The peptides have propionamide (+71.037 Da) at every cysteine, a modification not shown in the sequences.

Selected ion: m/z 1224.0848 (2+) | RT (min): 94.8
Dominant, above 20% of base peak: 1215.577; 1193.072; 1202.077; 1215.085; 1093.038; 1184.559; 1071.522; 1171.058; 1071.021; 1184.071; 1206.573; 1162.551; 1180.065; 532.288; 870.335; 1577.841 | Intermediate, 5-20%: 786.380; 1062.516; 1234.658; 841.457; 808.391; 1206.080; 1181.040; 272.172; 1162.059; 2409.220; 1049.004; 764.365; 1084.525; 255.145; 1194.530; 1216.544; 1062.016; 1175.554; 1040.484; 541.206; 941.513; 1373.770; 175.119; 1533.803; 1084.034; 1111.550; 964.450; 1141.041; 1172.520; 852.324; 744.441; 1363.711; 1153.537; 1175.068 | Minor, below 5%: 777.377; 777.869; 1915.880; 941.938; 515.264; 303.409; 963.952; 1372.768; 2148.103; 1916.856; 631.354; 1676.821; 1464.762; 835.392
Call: FDGALNVDLTEFQTNLVPYPR plus a calcium ion in place of two protons (+37.947 Da), site not determined
Confidence: 0.40
Matched peaks:
y1 175.119
y2-NH3 255.145
y2 272.172
y4-NH3 515.264
y4 532.288
y5 631.354
y6 744.441
y7-NH3 841.457
b8-H2O 852.324
b8 870.335
y8-H2O 941.513
p-H2O++ 1215.085
p-NH3++ 1215.577
y10 1234.658
y11 1363.711
y12 1464.762
y13 1577.841
b17 1915.880

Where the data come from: Origin (species): Homo sapiens. Recorded for this sample: material: anti-Flag immunoprecipitate from whole-cell lysate; extract: Flag affinity pull-down, SDS-PAGE gel bands. Digestion enzyme: trypsin. Instrument used: Q Exactive HF. Fragmentation used: HCD.